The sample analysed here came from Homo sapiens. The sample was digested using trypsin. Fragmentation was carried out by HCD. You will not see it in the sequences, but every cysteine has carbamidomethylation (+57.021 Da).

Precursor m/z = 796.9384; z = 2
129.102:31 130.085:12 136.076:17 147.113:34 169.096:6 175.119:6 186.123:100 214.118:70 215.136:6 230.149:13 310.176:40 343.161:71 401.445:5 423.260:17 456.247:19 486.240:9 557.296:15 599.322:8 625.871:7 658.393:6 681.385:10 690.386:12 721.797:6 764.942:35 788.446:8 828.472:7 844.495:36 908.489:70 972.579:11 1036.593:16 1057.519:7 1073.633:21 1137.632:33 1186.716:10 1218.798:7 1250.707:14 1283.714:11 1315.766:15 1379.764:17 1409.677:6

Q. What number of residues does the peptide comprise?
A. 13 residues long.

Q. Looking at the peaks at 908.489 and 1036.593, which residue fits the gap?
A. That is a gap of 128.104, so it matches lysine (K) (residue mass 128.095).

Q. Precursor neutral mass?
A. The m/z less the proton mass (1.00728), all multiplied by 2, is 1591.862 Da.

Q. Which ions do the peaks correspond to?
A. a2 186.12; b3 343.16; y7 908.49; b2 214.12; y2 310.18; y7-CH4SO 844.50; precursor-CH4SO^2 764.94; y1 147.11; y9 1137.63; y1-H2O 129.10; y9-CH4SO 1073.63; b4 456.25; y11 1379.76; y3 423.26; immonium Y 136.08; y8 1036.59; b5 557.30; y11-CH4SO 1315.77; y10 1250.71; int TK 230.15; y11^2 690.39; y1-NH3 130.09; b11 1283.71; y10-CH4SO 1186.72; y11-H2O^2 681.39; int PM(ox)QI 486.24; int PM(ox)QIL 599.32; b9 1057.52; y10^2 625.87

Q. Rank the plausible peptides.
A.
1. NVELTKPM(ox)QILYK (prob. 99%)